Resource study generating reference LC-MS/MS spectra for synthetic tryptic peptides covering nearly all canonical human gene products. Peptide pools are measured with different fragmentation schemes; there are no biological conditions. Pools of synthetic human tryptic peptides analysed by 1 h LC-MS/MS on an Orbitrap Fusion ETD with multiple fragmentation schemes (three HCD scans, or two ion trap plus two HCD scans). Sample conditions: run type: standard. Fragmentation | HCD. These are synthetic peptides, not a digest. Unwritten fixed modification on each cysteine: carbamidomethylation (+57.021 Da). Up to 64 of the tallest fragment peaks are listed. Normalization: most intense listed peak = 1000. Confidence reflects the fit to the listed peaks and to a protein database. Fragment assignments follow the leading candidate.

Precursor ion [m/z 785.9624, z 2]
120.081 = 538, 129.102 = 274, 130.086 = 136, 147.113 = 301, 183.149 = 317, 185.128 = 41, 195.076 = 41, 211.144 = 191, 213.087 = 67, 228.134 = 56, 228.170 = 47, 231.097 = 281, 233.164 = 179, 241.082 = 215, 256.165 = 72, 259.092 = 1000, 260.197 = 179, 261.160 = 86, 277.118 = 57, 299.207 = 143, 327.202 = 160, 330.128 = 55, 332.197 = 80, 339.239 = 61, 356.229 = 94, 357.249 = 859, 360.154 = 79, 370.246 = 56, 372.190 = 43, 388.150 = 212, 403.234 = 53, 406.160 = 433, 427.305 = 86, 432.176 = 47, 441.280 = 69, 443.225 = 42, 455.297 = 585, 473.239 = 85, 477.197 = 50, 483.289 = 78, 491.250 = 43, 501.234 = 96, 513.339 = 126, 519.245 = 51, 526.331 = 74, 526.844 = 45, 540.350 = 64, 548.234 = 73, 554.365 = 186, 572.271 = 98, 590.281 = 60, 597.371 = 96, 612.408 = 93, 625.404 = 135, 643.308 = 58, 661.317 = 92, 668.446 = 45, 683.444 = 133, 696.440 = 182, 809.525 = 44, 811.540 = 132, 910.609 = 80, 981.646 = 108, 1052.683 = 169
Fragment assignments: 147.11 y1 +K | 260.20 y2 +L | 357.25 y3 +P | 513.34 y5 +GV | 612.41 y6 +V | 683.44 y7 +A | 811.54 y8 +K | 910.61 y9 +V | 981.65 y10 +A | 1052.68 y11 +A | 526.84 y11^2 | 259.09 b2 +EE | 406.16 b3 +F | 519.25 b4 +I | 590.28 b5 +A | 661.32 b6 +A | 129.10 y1-H2O | 130.09 y1-NH3 | 339.24 y3-H2O | 241.08 b2-H2O | 388.15 b3-H2O | 501.23 b4-H2O | 572.27 b5-H2O | 643.31 b6-H2O | 231.10 a2 | 491.25 a4 | 183.15 int PL-CO | 185.13 int IA | 211.14 int PL | 228.13 int AVG | 228.17 int VK | 233.16 int FI-CO | 256.17 int IAA | 261.16 int FI | 277.12 int EF | 299.21 int AVK | 327.20 int AVGV | 332.20 int FIA | 356.23 int KAVG | 370.25 int AAVK | 403.23 int FIAA | 120.08 imm F
Top candidate: EEFIAAVKAVGVPLK - 99%
Modifications: none
Formula: C74H123N17O20
Matched intensity: 77%
Order not fixed by the main ion series: G11-V12